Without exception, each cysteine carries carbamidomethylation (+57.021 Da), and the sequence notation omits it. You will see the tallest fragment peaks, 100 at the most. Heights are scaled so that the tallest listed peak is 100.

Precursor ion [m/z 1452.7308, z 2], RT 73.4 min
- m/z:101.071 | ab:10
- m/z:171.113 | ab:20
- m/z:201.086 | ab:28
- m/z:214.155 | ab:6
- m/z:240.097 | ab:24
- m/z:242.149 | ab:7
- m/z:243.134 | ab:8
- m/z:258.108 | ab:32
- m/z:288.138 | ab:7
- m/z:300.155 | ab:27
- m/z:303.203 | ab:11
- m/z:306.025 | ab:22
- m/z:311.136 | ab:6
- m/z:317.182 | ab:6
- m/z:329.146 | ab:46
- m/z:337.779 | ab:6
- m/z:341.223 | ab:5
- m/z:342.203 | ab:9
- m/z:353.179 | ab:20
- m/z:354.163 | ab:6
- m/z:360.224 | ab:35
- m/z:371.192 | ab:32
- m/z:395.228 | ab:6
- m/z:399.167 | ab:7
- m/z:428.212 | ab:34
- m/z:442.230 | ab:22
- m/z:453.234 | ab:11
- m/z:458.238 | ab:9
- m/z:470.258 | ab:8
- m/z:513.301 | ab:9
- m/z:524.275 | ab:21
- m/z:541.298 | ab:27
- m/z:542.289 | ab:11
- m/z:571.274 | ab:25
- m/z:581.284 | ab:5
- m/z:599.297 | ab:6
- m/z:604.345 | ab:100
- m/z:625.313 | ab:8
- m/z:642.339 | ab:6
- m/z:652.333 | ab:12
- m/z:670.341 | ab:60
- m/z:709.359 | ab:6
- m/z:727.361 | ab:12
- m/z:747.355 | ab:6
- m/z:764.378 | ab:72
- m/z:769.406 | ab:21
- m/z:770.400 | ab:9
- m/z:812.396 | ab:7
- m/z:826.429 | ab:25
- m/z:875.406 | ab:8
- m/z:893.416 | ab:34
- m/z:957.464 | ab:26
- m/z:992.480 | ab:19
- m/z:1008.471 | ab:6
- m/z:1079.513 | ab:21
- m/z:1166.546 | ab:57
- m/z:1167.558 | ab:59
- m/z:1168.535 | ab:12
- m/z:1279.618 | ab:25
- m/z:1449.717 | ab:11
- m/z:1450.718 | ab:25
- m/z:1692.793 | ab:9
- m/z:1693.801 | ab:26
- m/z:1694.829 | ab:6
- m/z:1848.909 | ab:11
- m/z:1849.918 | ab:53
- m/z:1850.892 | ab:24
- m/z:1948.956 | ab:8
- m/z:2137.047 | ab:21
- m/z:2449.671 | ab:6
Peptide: VAEQLEVGMVGVNEGLISSVECPFGGVK (prob. 99%)
PTMs: only the fixed ones
Calculated mass: 2903.4409 Da
Precursor error: +2.1 ppm
Matched intensity: 75%
Cleavages seen: 20 of 27
From protein: Succinate-semialdehyde dehydrogenase, mitochondrial (ALDH5A1, P51649)
Taxon: Homo sapiens
Identified fragments: 303.203 is y3 | 360.224 is y4 | 604.345 is y6 | 764.378 is y7 | 893.416 is y8 | 992.480 is y9 | 1079.513 is y10 | 1166.546 is y11 | 1279.618 is y12 | 1449.717 is y14 | 1692.793 is y16 | 1848.909 is y18 | 171.113 is b2 | 300.155 is b3 | 428.212 is b4 | 541.298 is b5 | 670.341 is b6 | 769.406 is b7 | 826.429 is b8 | 957.464 is b9 | 747.355 is y7-NH3 | 875.406 is y8-H2O | 524.275 is b5-NH3 | 652.333 is b6-H2O | 513.301 is a5 | 642.339 is a6 | 201.086 is int AE | 214.155 is int QL-CO | 240.097 is int EQ-H2O | 242.149 is int QL | 243.134 is int LE | 258.108 is int EQ | 288.138 is int VGM | 311.136 is int AEQ-H2O | 329.146 is int AEQ | 342.203 is int LEV | 353.179 is int EQL-H2O | 371.192 is int EQL | 442.230 is int AEQL | 458.238 is int PFGGV | 470.258 is int QLEV | 101.071 is imm Q | 1167.558 is y11 M+1

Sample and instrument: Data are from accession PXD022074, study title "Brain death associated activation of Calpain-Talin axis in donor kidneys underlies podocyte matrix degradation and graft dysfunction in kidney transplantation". The origin of the sample is Homo sapiens. Sample conditions: run type: fraction series; material: kidney cortex biopsy, pooled; fraction: gel slice 13. Proteins were proteolysed with trypsin. Which instrument? Q Exactive HF.